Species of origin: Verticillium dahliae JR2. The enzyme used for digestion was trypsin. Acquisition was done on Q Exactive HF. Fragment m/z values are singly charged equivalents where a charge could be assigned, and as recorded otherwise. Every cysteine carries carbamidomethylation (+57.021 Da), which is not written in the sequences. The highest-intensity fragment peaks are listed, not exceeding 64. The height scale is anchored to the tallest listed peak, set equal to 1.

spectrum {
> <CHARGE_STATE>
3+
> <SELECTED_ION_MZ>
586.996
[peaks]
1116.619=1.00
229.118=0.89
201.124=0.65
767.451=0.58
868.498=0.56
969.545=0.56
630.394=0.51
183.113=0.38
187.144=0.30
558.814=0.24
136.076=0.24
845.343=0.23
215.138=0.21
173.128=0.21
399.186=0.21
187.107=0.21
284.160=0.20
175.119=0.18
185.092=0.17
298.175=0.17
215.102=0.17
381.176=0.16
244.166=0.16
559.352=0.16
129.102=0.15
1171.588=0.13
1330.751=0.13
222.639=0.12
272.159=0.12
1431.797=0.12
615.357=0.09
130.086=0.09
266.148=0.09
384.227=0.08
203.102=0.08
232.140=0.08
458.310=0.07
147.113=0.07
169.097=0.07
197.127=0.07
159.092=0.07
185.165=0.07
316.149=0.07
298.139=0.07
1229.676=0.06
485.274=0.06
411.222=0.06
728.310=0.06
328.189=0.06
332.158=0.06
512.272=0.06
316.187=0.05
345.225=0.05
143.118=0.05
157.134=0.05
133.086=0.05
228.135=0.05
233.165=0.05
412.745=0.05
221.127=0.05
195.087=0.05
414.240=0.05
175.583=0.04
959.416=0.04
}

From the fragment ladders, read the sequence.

Precursor record: m/z 586.996 | charge 3+ | neutral mass 1757.966 Da.

From a start of water plus a proton (19.018), the y ions read from the C-terminal end:
y1 175.119: +156.101 = R
y2 232.140: +57.021 = G
y3 345.225: +113.085 = L/I
y4 458.310: +113.085 = L/I
y5 559.352: +101.042 = T
y6 630.394: +71.042 = A
y7 767.451: +137.057 = H
y8 868.498: +101.047 = T
y9 969.545: +101.047 = T
y10 1116.619: +147.074 = F
y12 1330.751: +214.132 = possibly L/I + T (order not shown)
y13 1431.797: +101.046 = T
The gap from the last y ion to the whole peptide (MH+) is 327.18, which corresponds to a gap that this step does not resolve

The b ladder begins at 1.007 (a proton) and is read from the N-terminus:
b2 229.118: +228.111 = possibly D + L/I, or E + V, or M + P (order not shown)
b3 328.189: +99.071 = V

These singly charged ions give only part of the sequence: [228.111]VT[214.132]FTTHATLLGR. Each L may be isoleucine.

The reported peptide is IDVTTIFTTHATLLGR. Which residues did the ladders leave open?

228.111 Da is ID, whose residues add up to 228.111.
214.132 Da is TI, whose residues add up to 214.132.
The peptide's calculated mass is 1757.968 Da.

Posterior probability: 99%
Fragment ions: 175.119 is y1, 185.092 is internal TT-H2O, 187.107 is internal DV-CO, 187.144 is internal TI-CO, 197.127 is internal TI-H2O, 201.124 is a2, 203.102 is internal TT, 215.102 is internal DV, 215.138 is internal TI, 229.118 is b2, 232.140 is y2, 298.139 is internal DVT-H2O, 298.175 is internal TTI-H2O, 316.149 is internal DVT, 316.187 is internal TTI, 328.189 is b3, 345.225 is y3, 384.227 is y7++, 411.222 is b4-H2O, 458.310 is y4, 485.274 is y9++, 512.272 is b5-H2O, 558.814 is y10++, 559.352 is y5, 615.357 is y11++, 630.394 is y6, 767.451 is y7, 868.498 is y8, 969.545 is y9, 1116.619 is y10, 1330.751 is y12, 1431.797 is y13